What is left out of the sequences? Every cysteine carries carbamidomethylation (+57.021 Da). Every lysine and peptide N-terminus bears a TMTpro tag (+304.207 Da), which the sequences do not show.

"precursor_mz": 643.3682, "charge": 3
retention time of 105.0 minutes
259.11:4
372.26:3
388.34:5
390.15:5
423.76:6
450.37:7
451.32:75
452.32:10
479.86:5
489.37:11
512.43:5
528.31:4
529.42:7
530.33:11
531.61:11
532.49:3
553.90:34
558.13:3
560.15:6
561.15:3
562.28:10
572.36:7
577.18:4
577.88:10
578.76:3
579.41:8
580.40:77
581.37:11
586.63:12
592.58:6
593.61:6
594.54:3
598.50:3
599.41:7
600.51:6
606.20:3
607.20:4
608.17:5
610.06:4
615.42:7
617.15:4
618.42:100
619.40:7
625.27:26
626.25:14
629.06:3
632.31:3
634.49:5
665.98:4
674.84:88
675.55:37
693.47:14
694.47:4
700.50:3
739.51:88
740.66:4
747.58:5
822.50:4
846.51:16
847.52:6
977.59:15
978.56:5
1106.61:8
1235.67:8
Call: LLSEVMEELEK 99%
Chemical formula: C73[13C]14H148N14[15N]4O27S; Backbone bonds with an ion: 6 of 10; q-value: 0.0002; Source protein: Intraflagellar transport protein 57 homolog (IFT57, Q9NWB7); Position in protein: 345-355
Fragment ions:
b5++: 423.76
y1: 451.32
y1 13C: 452.32
b6++: 489.37
b7++: 553.90
y2-H2O: 562.28
y2: 580.40
y2 13C: 581.37
b3 or b8++: 618.42
b9++: 674.84
y3: 693.47
y3 13C: 694.47
b10++: 739.51
y4: 822.50
b5: 846.51
b5 13C: 847.52
b6: 977.59
b6 13C: 978.56
b7: 1106.61
b8: 1235.67

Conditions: In terms of species, the sample is from Homo sapiens. Sample conditions: material: retina (macular punch inferior to fovea); mixed in multiplex: post-mortem interval 12 h and 18 h, 7 donors; fraction: high pH fraction 27% acetonitrile. Cleaved with trypsin. Setup: Orbitrap Eclipse, CID. The fragment scans are low resolution (about ±0.5 m/z).